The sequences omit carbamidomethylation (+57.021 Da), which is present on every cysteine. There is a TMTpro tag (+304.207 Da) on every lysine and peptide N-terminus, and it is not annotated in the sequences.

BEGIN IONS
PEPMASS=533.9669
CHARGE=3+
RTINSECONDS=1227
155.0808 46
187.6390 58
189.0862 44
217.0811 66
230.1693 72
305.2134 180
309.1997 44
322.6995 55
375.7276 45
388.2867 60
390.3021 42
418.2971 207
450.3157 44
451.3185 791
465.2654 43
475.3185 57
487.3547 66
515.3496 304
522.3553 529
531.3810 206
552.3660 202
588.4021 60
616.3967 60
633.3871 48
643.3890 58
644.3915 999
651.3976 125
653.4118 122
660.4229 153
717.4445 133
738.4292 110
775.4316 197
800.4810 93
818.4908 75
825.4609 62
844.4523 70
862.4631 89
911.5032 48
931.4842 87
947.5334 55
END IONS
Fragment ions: 451.3185 (y1) | 522.3553 (y2) | 651.3976 (y3) | 738.4292 (y4) | 825.4609 (y5) | 515.3496 (b2) | 644.3915 (b3) | 775.4316 (b4) | 862.4631 (b5) | 633.3871 (y3-H2O) | 844.4523 (b5-H2O) | 931.4842 (b6-H2O) | 487.3547 (a2) | 616.3967 (a3) | 189.0862 (internal-SE-CO) | 217.0811 (internal-SE) | 305.2134 (intact tag)
Proposed peptide: PLEMSSEAK [90%]
Calculated monoisotopic mass: 1598.8835 Da
Explained intensity: 66%
Bond coverage: 7 of 8
Neutral mass: 1598.879 Da

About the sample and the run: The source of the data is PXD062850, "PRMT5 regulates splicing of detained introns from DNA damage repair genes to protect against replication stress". The sample analysed here came from Homo sapiens. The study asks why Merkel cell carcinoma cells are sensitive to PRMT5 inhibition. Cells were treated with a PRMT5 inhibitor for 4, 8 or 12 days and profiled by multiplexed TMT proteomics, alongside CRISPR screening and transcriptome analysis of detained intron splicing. The sample: material: Merkel cell carcinoma cells. Protein cleavage by trypsin. Fragmentation: HCD; instrument: Orbitrap Eclipse.